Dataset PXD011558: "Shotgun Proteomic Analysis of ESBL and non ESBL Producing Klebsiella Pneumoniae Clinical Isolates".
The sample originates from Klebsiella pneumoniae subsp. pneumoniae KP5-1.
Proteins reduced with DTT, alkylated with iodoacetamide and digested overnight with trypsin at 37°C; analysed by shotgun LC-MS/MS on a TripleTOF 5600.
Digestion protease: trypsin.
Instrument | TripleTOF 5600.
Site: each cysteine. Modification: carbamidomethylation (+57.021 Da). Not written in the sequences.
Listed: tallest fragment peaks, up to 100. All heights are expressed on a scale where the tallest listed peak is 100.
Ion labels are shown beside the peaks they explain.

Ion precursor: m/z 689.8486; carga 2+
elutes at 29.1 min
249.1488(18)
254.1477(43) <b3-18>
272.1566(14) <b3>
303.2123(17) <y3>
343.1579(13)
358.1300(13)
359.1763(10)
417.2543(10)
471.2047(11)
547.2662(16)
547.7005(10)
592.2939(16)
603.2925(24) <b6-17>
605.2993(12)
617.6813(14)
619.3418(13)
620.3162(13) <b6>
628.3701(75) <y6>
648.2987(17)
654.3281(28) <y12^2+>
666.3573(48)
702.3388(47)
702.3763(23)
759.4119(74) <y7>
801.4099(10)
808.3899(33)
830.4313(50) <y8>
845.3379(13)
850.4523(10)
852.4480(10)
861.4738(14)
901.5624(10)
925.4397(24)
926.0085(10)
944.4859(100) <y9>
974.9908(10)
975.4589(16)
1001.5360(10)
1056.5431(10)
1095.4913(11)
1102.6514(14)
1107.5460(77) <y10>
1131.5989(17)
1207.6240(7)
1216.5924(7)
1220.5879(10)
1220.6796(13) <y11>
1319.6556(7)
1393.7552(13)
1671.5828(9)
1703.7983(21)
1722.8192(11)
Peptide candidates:
1) ASIYNAMPLDGVK (0.99)
PTMs: none
Precursor error: -9.8 ppm
Matched intensity: 47%
Bonds covered: 8 of 12
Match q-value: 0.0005
Source protein: Phosphoserine aminotransferase (serC, A6T700)